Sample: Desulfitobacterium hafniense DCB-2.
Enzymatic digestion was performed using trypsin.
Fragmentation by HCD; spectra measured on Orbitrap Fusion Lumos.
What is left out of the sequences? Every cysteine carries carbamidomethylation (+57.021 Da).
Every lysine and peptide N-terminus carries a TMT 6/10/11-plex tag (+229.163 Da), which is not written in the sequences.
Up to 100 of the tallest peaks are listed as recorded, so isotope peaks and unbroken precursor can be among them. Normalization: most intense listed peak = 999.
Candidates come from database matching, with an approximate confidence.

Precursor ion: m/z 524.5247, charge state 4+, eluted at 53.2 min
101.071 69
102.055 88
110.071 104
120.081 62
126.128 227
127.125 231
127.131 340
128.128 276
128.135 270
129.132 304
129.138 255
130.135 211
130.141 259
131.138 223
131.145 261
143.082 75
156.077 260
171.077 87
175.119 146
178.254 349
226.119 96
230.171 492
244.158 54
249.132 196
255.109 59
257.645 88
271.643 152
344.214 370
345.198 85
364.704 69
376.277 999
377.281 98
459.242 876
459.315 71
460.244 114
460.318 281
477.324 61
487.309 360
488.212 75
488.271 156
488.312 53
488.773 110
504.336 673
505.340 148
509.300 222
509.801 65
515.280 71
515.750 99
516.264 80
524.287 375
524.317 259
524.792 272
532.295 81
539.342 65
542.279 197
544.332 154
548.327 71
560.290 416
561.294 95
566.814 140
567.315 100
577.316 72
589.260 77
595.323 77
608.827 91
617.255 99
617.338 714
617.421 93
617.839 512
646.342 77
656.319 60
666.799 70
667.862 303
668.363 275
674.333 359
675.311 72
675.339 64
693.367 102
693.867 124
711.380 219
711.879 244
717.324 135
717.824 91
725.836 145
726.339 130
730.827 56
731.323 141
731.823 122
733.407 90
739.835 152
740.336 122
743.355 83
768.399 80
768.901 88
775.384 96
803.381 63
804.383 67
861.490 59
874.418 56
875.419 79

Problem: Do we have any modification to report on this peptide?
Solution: Nope.

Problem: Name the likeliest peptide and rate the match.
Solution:
* NDTNSTTDRDEIQK: confident

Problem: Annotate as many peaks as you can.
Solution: [(101.071, "Q immonium"), (102.055, "E immonium"), (126.128, "reporter"), (127.125, "reporter"), (127.131, "reporter"), (128.128, "reporter"), (128.135, "reporter"), (129.132, "reporter"), (129.138, "reporter"), (130.135, "reporter"), (130.141, "reporter"), (131.138, "reporter"), (131.145, "reporter"), (230.171, "intact tag"), (244.158, "y(2)-NH3^2"), (344.214, "b(1)"), (376.277, "y(1)"), (377.281, "y(1) iso1"), (459.242, "b(2)"), (460.244, "b(2) iso1"), (487.309, "y(2)-NH3"), (488.212, "internal TDRD"), (488.312, "y(2)-NH3 iso1"), (504.336, "y(2)"), (505.340, "y(2) iso1"), (509.300, "y(6)^2"), (509.801, "y(6)^2 iso1"), (532.295, "a(3)"), (542.279, "b(3)-H2O"), (560.290, "b(3)"), (561.294, "b(3) iso1"), (566.814, "y(7)^2"), (567.315, "y(7)^2 iso1"), (608.827, "y(8)-NH3^2"), (617.338, "y(8)^2"), (617.421, "y(3)"), (617.839, "y(8)^2 iso1"), (646.342, "a(4)"), (656.319, "b(4)-H2O"), (666.799, "b(10)-NH3^2"), (667.862, "y(9)^2"), (668.363, "y(9)^2 iso1"), (674.333, "b(4)"), (675.311, "b(10)^2"), (675.339, "b(4) iso1"), (711.380, "y(10)^2"), (711.879, "y(10)^2 iso1"), (730.827, "b(11)-H2O^2"), (731.323, "b(11)-NH3^2"), (731.823, "b(11)-NH3^2 iso1"), (739.835, "b(11)^2"), (740.336, "b(11)^2 iso1"), (743.355, "b(5)-H2O"), (768.399, "y(11)^2"), (768.901, "y(11)^2 iso1"), (861.490, "y(5)")]

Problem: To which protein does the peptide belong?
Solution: Flagellin (Dhaf_4189, B8FTV4), residues 99 to 112.

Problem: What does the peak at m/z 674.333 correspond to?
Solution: Assignment for m/z 674.333: b(4), i.e. the first 4 residues (NDTN), charge 1+.